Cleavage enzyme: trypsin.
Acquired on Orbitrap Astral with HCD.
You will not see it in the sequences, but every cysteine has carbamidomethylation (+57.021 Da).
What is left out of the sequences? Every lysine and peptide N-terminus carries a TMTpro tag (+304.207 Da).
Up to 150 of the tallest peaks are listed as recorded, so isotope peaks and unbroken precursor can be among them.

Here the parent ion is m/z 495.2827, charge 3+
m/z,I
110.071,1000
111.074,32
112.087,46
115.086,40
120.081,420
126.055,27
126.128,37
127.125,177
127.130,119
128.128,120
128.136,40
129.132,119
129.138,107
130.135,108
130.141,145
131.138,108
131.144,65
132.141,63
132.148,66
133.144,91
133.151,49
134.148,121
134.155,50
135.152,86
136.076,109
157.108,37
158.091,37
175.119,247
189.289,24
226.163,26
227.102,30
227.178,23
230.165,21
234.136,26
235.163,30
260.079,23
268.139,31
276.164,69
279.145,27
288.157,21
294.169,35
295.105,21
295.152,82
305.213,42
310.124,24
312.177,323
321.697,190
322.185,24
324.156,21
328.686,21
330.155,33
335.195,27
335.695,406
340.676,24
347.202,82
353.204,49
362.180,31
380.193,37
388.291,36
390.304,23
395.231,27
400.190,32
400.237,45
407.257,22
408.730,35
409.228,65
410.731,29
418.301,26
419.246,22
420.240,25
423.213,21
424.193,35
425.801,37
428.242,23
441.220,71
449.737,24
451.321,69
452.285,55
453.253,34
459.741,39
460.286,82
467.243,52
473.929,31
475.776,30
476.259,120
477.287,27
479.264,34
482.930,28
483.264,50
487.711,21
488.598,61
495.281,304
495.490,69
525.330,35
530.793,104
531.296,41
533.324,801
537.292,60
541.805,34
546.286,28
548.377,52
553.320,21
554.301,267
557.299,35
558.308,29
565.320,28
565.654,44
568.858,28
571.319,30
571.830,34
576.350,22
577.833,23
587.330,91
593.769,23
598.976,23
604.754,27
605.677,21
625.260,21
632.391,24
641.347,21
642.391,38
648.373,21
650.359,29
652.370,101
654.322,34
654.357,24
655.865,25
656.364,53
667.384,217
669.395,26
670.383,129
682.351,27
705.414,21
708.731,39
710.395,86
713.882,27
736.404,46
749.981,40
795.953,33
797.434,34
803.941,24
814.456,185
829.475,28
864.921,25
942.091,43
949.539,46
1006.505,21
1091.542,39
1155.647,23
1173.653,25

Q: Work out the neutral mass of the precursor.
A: Taking the proton mass 1.00728 off the m/z and then multiplying by 3 gives 1482.826 Da.

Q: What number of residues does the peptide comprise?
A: Residue count: 9.

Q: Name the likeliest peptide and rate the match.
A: IDHFILEHR
Reliability: almost certain

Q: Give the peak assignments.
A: imm(H) 110.071, imm(H) isotope 111.074, imm(R-NH3) 112.087, imm(F) 120.081, reporter 126.128, reporter 127.125, reporter 127.130, reporter 128.128, reporter 128.136, reporter 129.132, reporter 129.138, reporter 130.135, reporter 130.141, reporter 131.138, reporter 131.144, reporter 132.141, reporter 132.148, reporter 133.144, reporter 133.151, reporter 134.148, reporter 134.155, reporter 135.152, y1-H2O+ 157.108, y1-NH3+ 158.091, y1+ 175.119, y2-H2O+ 294.169, y2-NH3+ 295.152, whole tag 305.213, y2+ 312.177, b3++ 335.695, LEH-H2O internal 362.180, LEH internal 380.193, a1+ 390.304, b4++ 409.228, b1+ 418.301, y3-H2O+ 423.213, y3-NH3+ 424.193, y3+ 441.220, y7++ 476.259, prec+++ 495.281, b2+ 533.324, y4+ 554.301, b7-H2O++ 577.833, a3+ 642.391, y5-NH3+ 650.359, b3-H2O+ 652.370, y5+ 667.384, b3+ 670.383, y6-NH3+ 797.434, y6+ 814.456

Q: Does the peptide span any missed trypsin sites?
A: No site was missed.

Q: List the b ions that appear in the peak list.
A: b1, b2, b3 and b4.

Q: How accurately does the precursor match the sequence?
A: By calculation the m/z is 495.2829, which means an error of -0.3 ppm.

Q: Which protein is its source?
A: FSD1-like protein (FSD1L, Q9BXM9), residues 227 to 235.